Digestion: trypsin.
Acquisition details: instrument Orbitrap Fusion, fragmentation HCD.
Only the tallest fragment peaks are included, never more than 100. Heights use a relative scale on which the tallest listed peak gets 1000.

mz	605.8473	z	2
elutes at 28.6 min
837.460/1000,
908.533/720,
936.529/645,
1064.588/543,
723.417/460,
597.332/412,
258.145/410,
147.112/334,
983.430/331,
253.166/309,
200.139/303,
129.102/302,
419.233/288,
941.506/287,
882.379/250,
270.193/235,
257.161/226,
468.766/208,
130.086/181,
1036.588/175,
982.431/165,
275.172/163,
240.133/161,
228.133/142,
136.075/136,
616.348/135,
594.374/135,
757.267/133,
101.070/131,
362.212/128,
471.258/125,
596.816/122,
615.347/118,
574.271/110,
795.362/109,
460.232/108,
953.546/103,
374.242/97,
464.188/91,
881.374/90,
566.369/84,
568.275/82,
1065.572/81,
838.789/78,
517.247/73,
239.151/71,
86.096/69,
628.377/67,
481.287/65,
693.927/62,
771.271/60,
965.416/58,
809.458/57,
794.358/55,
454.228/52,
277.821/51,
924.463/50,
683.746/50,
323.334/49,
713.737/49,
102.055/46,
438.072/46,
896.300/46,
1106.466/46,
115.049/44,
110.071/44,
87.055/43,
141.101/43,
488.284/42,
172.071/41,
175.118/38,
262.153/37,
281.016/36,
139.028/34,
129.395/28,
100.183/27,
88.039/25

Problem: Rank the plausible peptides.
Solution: LRPNLENVQK [very high]

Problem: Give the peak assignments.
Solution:
147.112: y1
275.172: y2
374.242: y3
488.284: y4
941.506: y8
471.258: y8(2+)
270.193: b2
481.287: b4
594.374: b5
723.417: b6
362.212: b6(2+)
837.460: b7
419.233: b7(2+)
936.529: b8
468.766: b8(2+)
1064.588: b9
129.102: y1-18
130.086: y1-17
257.161: y2-18
258.145: y2-17
253.166: b2-17
908.533: a8
1036.588: a9
597.332: parent-17(2+)
200.139: int. NL-28
228.133: int. NL
454.228: int. PNLE
568.275: int. PNLEN
86.096: L/I immonium
87.055: N immonium
101.070: Q immonium
102.055: E immonium

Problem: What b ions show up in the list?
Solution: b2, b4, b5, b6, b7, b8 and b9.

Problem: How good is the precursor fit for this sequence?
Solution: Taking 605.8488 as the calculated m/z, the error equals -2.4 ppm.

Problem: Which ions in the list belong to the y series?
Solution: y1, y2, y3, y4 and y8.

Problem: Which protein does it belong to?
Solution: Proline iminopeptidase (PIP, P93732), residues 270 to 279; number of other genes with the same peptide: 5.